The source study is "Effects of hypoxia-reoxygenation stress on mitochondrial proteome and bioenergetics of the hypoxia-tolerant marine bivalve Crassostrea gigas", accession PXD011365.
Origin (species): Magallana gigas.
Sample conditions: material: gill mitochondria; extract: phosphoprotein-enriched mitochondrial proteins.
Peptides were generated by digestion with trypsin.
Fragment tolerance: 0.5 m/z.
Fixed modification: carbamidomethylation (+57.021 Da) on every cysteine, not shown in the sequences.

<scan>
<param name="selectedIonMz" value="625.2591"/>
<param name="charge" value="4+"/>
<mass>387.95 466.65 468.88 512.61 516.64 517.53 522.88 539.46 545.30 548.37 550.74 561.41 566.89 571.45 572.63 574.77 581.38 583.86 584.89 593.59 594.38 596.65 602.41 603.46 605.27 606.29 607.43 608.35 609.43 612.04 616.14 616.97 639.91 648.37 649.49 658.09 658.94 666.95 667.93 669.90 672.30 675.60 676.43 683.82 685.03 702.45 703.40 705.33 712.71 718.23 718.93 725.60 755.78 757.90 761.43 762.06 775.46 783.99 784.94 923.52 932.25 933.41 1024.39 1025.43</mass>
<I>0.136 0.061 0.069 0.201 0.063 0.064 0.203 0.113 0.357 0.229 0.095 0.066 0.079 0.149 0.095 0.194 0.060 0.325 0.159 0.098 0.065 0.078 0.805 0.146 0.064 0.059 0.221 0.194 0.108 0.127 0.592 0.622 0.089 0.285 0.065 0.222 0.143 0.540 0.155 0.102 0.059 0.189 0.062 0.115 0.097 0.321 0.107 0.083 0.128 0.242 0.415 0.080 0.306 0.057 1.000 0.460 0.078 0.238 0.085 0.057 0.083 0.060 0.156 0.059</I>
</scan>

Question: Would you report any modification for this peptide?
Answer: Modifications to report: none.

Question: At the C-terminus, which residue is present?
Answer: The residue is arginine (R).

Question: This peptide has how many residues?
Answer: Its length is 22 residues.

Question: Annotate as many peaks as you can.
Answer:
y7++ 387.95
y10++ 545.30
y11++ 602.41
y12++ 666.95
y13++ 702.45
y14++ 783.99
y18+++ 675.60
y20+++ 761.43
b8 932.25
b8++ 466.65
b9++ 548.37
b10++ 583.86
b11++ 648.37
b12++ 705.33
b8 iso1 933.41

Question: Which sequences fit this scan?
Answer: DTEEDRGEYAENGEEPGDDKSR (confidence 0.99)